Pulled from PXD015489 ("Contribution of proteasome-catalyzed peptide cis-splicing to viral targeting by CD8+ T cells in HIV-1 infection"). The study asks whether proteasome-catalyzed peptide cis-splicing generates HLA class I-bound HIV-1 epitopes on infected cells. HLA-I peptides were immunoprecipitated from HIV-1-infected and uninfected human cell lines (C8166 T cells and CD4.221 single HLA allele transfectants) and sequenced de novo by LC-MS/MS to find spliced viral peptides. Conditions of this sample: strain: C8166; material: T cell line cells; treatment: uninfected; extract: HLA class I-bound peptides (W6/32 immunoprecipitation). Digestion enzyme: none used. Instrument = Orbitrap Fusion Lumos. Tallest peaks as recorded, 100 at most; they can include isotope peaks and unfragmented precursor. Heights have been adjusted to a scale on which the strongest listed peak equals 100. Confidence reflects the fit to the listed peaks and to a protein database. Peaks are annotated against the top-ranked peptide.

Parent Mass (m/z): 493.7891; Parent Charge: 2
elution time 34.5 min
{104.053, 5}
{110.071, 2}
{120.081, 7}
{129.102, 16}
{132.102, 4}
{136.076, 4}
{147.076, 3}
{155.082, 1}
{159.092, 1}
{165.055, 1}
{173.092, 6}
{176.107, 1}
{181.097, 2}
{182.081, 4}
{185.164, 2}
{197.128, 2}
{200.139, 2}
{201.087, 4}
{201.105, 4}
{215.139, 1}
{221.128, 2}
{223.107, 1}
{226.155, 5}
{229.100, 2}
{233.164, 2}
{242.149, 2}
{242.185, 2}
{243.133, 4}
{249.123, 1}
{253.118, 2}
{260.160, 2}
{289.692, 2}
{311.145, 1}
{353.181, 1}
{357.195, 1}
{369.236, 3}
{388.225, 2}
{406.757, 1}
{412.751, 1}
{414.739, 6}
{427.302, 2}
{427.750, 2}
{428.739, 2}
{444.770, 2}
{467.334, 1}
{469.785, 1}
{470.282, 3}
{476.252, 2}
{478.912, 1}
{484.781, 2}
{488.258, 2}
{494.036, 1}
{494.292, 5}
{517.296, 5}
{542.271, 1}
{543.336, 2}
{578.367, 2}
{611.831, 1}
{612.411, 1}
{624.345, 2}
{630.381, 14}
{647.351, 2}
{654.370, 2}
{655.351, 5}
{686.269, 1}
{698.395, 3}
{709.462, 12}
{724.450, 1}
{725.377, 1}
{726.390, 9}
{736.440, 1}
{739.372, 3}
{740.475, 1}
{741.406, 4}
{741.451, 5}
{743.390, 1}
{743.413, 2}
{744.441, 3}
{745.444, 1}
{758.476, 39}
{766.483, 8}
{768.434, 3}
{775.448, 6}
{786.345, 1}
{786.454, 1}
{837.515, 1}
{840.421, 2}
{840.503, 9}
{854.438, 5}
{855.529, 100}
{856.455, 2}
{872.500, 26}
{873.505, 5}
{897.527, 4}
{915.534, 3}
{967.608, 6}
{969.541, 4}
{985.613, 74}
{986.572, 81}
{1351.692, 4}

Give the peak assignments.
104.053 -> Imm-M, 147.076 -> y2, 201.105 -> a2, 229.100 -> b2, 242.149 -> y3-H2O, 260.160 -> y3, 357.195 -> b3, 467.334 -> internal-PKLK, 470.282 -> b4, 484.781 -> prec-H2O²⁺, 517.296 -> y5, 630.381 -> y6, 709.462 -> internal-PKLKEL, 741.451 -> y7-NH3, 758.476 -> y7, 837.515 -> y8-H2O, 840.503 -> b7, 855.529 -> y8, 897.527 -> b8, 986.572 -> prec

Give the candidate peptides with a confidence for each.
MPKLKELGA 99%

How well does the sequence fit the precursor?
m/z calculated: 493.7888. Resulting error: +0.6 ppm.